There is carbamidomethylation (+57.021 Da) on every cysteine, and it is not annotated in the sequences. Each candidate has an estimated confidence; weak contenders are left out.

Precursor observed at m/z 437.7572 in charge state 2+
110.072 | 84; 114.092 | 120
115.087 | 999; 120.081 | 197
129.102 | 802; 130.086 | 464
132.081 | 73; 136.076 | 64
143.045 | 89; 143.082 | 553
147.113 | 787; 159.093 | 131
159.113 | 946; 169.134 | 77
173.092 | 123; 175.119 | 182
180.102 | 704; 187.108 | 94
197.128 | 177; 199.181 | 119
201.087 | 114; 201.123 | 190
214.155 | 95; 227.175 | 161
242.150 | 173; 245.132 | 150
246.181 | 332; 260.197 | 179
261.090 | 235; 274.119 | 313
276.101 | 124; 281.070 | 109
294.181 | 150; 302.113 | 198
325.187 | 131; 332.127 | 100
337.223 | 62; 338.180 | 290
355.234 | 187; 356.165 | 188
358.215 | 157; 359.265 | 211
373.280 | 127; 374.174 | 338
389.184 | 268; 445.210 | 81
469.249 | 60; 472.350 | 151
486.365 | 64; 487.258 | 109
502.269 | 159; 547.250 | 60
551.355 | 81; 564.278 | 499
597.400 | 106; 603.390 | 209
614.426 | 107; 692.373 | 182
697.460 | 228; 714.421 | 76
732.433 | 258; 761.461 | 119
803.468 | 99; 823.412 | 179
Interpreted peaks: 147.11 y1; 246.18 y2; 359.27 y3; 472.35 y4; 603.39 y5; 732.43 y6; 803.47 y7; 143.08 b2; 129.10 y1-H2O; 130.09 y1-NH3; 714.42 y6-H2O; 115.09 a2; 332.13 AEM internal; 356.17 EML-H2O internal; 358.22 MLL internal; 374.17 EML internal; 445.21 AEML internal; 487.26 EMLL internal
Top hit: AAEMLLVK
Posterior probability: 99%
Calculated monoisotopic mass: 873.4994 Da; Matched intensity: 42%; Bonds covered: 7 of 7; Precursor neutral mass: 873.500 Da; Stretches of unproven order: none

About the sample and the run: The study's record names Spodoptera frugiperda and Trichoplusia ni. Conditions of this sample: strain: Sf21; material: cells; extract: tryptic peptides, high pH reversed-phase prefractionated; method: MaxQuant Andromeda peak list, HCD FTMS. Cleavage enzyme: trypsin. Multiply charged fragments may be listed at their singly charged m/z, since the data were charge-deconvoluted.